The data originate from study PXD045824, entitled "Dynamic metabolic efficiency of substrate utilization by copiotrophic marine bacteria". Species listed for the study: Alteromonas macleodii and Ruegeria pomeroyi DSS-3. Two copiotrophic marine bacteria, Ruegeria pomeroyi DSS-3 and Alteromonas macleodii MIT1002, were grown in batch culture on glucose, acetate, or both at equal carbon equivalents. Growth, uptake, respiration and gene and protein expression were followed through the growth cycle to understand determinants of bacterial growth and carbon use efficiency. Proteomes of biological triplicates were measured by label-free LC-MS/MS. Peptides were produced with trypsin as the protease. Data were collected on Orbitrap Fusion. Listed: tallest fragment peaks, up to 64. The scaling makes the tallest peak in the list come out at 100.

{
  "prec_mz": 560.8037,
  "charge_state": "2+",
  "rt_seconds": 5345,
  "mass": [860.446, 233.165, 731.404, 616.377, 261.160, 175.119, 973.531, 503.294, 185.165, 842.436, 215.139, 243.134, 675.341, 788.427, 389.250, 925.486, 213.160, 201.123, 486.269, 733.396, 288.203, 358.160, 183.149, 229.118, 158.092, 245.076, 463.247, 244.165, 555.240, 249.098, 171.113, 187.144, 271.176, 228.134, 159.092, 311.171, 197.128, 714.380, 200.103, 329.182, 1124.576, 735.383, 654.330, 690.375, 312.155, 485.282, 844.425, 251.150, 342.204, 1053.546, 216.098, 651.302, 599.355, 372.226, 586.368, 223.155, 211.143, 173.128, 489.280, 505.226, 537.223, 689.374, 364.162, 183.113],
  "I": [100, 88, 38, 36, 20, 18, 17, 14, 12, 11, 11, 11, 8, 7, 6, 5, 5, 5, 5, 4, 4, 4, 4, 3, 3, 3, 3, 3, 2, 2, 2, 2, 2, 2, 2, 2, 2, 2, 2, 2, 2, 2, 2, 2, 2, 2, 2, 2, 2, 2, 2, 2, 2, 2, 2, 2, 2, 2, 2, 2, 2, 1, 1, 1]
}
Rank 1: FLEDLNTLR
How sure: 99%
Also possible: none close
Modified residues: none | Monoisotopic mass: 1119.5924 Da | Explained intensity: 82% | Bond coverage: 8 of 8 | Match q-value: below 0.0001 | Source protein: Amidase, hydantoinase/carbamoylase family (SPO3304, Q5LNA8) | Location: 8-16 | Observed mass: 1119.593 Da
Identified fragments: 158.092 y1-NH3, 175.119 y1, 187.144 TL-CO internal, 197.128 TL-H2O internal, 201.123 DL-CO internal, 215.139 TL internal, 216.098 NT internal, 228.134 LN internal, 229.118 DL internal, 233.165 a2, 243.134 LE internal, 245.076 ED internal, 261.160 b2, 271.176 y2-NH3, 288.203 y2, 311.171 LNT-H2O internal, 329.182 LNT internal, 358.160 LED internal, 372.226 y3-NH3, 389.250 y3, 485.282 y4-H2O, 486.269 y4-NH3, 503.294 y4, 505.226 b4, 599.355 y5-NH3, 616.377 y5, 714.380 y6-NH3, 731.404 y6, 842.436 y7-H2O, 860.446 y7, 973.531 y8